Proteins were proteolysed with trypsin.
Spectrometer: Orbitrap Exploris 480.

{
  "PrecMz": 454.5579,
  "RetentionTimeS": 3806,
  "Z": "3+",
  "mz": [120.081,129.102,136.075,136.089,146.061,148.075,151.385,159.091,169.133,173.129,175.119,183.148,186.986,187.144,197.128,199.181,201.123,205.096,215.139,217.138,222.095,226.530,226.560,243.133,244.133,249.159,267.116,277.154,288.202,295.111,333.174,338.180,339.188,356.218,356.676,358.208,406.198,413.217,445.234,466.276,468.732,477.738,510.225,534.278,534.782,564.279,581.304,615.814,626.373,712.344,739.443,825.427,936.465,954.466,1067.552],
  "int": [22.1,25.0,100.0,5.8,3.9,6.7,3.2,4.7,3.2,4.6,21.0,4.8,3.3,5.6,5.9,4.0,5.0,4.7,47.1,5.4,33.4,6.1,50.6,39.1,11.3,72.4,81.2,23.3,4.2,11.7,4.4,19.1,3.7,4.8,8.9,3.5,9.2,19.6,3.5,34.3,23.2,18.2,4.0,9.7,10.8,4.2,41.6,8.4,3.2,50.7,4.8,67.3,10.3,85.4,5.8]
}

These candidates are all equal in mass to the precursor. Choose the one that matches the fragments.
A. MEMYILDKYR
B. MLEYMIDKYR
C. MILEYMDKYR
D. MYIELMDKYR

The answer is D. Matched ions (b and y): 5 for A, 7 for B, 7 for C and 14 for D.

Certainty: 99%
Assignments:
136.075 imm. Y
954.466 y7
267.116 a2
249.159 YI-CO internal
825.427 y6
712.344 y5
215.139 IE-CO internal
581.304 y4
243.133 IE internal
466.276 y3
277.154 YI internal
468.732 y7-H2O 2+
175.119 y1
413.217 y6 2+
338.180 y2
477.738 y7 2+
295.111 b2
534.782 y8 2+ 13C
936.465 y7-H2O
534.278 y8 2+
406.198 YIE internal
356.676 y5 2+
615.814 y9 2+
1067.552 y8
356.218 IEL internal
564.279 y4-NH3